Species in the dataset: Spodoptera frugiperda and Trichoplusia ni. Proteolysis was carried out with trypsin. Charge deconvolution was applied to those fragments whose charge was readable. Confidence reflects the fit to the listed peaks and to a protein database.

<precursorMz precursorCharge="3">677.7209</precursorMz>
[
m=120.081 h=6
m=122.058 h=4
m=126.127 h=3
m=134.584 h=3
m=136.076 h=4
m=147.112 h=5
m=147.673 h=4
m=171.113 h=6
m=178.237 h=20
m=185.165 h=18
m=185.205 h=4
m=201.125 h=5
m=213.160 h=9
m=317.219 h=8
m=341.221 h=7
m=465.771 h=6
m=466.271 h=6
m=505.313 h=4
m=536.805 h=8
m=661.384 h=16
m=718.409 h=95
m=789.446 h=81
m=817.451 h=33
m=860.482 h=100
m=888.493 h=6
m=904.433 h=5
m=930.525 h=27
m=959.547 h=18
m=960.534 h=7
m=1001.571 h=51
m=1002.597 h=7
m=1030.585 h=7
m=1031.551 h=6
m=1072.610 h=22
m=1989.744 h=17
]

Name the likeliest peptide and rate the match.
LVQIEYALAAVAAGGTSVGIK, probability 0.99

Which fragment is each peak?
136.08  immonium Y
147.11  y1
171.11  int. AV
185.17  a2
213.16  b2
317.22  y3
341.22  b3
661.38  y7
718.41  y8
789.45  y9
817.45  b7
860.48  y10
930.53  b8
959.55  y11
1001.57  b9
1030.59  y12
1072.61  b10

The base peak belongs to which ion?
Ion: y10. m/z: 860.482. Corresponds to the last 10 residues (AAGGTSVGIK), charge 1+.

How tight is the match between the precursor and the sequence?
The calculated m/z comes out at 677.7210, for an error of -0.2 ppm.

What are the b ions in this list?
b2, b3, b7, b8, b9 and b10.

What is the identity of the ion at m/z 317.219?
m/z 317.219 is labelled y3, which refers to the last 3 residues (GIK), charge 1+.